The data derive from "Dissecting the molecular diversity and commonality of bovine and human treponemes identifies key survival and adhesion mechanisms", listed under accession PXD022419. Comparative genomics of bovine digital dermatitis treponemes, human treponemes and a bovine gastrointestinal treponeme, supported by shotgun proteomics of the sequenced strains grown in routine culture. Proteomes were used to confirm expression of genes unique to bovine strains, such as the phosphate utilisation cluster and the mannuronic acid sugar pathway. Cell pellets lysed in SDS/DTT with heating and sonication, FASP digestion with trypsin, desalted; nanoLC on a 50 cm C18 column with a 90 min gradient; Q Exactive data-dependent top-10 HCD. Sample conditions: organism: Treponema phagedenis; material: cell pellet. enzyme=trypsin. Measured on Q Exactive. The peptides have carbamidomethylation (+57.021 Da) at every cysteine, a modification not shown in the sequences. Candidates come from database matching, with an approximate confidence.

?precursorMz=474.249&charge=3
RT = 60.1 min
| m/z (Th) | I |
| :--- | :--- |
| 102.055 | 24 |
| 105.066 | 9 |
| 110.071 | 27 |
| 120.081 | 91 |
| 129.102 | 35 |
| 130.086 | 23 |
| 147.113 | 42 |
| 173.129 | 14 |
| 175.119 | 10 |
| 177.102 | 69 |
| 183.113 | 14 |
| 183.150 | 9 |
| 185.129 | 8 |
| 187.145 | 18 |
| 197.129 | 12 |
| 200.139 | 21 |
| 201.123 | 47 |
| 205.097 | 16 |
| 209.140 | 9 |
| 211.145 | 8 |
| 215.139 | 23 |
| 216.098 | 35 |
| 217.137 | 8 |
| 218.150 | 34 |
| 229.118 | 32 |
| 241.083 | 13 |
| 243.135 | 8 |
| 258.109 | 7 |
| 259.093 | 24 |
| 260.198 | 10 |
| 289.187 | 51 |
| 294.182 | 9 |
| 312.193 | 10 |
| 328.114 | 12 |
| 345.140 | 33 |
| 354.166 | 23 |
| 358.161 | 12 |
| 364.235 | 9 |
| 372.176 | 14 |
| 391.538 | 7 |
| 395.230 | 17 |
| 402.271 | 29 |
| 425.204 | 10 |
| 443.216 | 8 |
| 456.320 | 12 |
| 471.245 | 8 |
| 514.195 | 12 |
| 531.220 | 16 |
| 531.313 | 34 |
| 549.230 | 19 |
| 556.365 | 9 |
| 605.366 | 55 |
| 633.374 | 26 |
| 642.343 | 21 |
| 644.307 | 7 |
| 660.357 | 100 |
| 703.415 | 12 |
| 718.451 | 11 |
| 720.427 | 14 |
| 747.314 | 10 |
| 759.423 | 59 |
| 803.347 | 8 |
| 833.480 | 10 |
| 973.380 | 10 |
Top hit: GFSQEIVEEIAAK, probability 99%
Modified residues: none
Share of listed intensity explained: 68%
Bond coverage: 9 of 12
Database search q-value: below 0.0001
Neutral mass: 1419.725 Da
Residues whose order the peaks leave open: G1-F2, S3-E5
What each peak is:
mz,ion
660.36,y6
120.08,Imm-F
177.10,a2
759.42,y7
289.19,y3
201.12,y2-17
147.11,y1
129.10,y1-18
216.10,int SQ
531.31,y5
218.15,y2
345.14,int SQE
402.27,y4
102.06,Imm-E
259.09,int EE
130.09,y1-17
354.17,int EEI-18
215.14,int EI-28
200.14,y2-18
642.34,y6-18
549.23,b5
205.10,b2
531.22,b5-18
372.18,int EEI
241.08,int EE-18
358.16,int VEE
471.25,int EIVE
243.14,int EI
443.22,int EEIA
185.13,int IA
258.11,int QE
644.31,b6-18
Apparently also in the isolation window: LDIPLTFK, charge 2, m/z 473.78; its peaks: b2 229.12, y2 294.18, y3 395.23, y5 605.37, y6 718.45, y7 833.48